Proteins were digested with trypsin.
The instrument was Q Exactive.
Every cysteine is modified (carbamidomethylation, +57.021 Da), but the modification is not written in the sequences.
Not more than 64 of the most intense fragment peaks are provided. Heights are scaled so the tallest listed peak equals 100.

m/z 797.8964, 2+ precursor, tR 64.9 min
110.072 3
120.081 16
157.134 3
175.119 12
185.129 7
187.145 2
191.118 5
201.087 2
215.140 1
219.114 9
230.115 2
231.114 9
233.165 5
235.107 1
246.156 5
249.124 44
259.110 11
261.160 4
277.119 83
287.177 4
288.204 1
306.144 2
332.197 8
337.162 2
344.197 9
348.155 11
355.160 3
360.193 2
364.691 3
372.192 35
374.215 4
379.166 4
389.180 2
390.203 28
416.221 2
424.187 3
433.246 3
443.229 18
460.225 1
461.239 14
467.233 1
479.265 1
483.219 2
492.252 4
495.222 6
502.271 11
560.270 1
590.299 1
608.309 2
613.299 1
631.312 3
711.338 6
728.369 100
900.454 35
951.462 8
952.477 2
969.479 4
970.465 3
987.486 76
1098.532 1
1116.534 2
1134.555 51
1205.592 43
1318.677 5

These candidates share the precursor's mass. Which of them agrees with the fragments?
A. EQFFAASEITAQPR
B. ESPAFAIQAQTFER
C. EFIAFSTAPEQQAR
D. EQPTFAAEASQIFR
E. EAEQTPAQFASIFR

Candidate C.

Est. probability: 0.99
Peak assignments:
- imm F, 120.081
- internal IA-CO, 157.134
- y1, 175.119
- internal IA, 185.129
- internal AF-CO, 191.118
- internal AF, 219.114
- internal FI-CO, 233.165
- internal FS, 235.107
- y2, 246.156
- a2, 249.124
- b2-H2O, 259.110
- internal FI, 261.160
- b2, 277.119
- internal AFS, 306.144
- internal FIA, 332.197
- internal PEQ, 355.160
- b3-H2O, 372.192
- y3, 374.215
- b3, 390.203
- a4, 433.246
- b4-H2O, 443.229
- b4, 461.239
- internal FIAF, 479.265
- internal PEQQ, 483.219
- y4, 502.271
- b5-H2O, 590.299
- b5, 608.309
- y5, 631.312
- y6-NH3, 711.338
- y6, 728.369
- y8, 900.454
- y9-H2O, 969.479
- y9-NH3, 970.465
- y9, 987.486
- y10-H2O, 1116.534
- y10, 1134.555
- y11, 1205.592
- y12, 1318.677